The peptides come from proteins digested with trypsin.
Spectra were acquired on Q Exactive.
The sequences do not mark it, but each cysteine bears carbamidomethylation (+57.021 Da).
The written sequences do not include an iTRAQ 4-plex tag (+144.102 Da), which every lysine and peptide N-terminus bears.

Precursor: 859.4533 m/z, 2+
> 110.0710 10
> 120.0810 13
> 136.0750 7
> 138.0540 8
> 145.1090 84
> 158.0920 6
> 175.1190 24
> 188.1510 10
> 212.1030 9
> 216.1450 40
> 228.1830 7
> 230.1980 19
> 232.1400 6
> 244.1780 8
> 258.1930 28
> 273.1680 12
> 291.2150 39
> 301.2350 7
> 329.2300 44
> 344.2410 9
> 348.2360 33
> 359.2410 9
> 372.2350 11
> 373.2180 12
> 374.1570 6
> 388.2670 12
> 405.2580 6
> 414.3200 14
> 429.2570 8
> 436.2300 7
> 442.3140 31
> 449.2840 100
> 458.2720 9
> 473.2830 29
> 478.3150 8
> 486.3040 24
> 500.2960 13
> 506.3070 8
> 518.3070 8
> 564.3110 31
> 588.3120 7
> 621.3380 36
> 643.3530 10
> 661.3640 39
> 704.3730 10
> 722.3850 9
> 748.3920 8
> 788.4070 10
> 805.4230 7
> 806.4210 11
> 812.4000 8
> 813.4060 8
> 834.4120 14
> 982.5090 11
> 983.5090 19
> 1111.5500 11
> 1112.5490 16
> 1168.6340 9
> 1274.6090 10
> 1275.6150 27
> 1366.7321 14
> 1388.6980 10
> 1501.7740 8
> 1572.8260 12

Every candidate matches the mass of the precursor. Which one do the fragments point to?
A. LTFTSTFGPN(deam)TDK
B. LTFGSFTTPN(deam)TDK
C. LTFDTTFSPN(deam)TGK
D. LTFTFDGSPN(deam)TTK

C
Ion matches (b and y): 5 for A, 4 for B, 11 for C and 5 for D.

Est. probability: 90%
Fragment ions:
291.2150	y1
348.2360	y2
449.2840	y3
564.3110	y4
661.3640	y5
748.3920	y6
258.1930	b1
359.2410	b2
506.3070	b3
621.3380	b4
722.3850	b5
643.3530	y5-18
704.3730	b5-18
805.4230	b6-18
230.1980	a1
478.3150	a3
120.0810	imm F
145.1090	cleaved tag